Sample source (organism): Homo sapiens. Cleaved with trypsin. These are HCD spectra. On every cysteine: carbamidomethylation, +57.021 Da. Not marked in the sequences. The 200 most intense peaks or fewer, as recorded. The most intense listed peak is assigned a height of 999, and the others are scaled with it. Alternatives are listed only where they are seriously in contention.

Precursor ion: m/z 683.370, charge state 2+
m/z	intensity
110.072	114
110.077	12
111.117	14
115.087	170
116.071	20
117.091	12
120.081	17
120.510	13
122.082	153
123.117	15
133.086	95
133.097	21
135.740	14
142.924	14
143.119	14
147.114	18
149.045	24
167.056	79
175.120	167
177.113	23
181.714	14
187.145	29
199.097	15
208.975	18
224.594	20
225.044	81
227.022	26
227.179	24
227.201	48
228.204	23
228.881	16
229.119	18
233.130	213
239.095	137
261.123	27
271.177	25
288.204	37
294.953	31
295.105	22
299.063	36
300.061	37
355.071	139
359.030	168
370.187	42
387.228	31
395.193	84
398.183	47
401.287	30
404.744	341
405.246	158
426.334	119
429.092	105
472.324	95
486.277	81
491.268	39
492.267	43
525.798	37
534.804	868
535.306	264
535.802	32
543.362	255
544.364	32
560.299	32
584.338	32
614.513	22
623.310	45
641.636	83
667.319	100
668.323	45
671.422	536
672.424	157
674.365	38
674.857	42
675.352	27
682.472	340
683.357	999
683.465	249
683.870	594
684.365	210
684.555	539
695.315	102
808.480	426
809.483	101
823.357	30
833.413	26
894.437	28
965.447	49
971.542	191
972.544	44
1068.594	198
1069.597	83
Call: (pyro)-QSVPYHQAALLR
ID confidence: 0.99
Mods: cyclisation to pyroglutamate on the N-terminus; Elemental formula: C62H96N18O17; Matched intensity: 49%; Source protein: Junctophilin-4 (JPH4, Q96JJ6); Position in protein: 145-156; Protein's organism: Homo sapiens; Measured neutral mass: 1364.725 Da; Residues whose order the peaks leave open: Q1-S2
Fragment ions:
Imm-H	110.07
y1	175.12
int PY-CO	233.13
int PY	261.12
y2-NH3	271.18
y2	288.20
b4	395.19
int PYH	398.18
y3	401.29
y7(2+)	404.74
y7(2+)+i	405.25
y4	472.32
y8(2+)	486.28
y9(2+)	534.80
y9(2+)+i	535.31
y9(2+)+2i	535.80
y5	543.36
y5+i	544.36
y10(2+)	584.34
a6	667.32
a6+i	668.32
y6	671.42
y6+i	672.42
prec-H2O(2+)	674.37
prec-NH3(2+)	674.86
b6	695.32
y7	808.48
y7+i	809.48
b9	965.45
y8	971.54
y8+i	972.54
y9	1068.59
y9+i	1069.60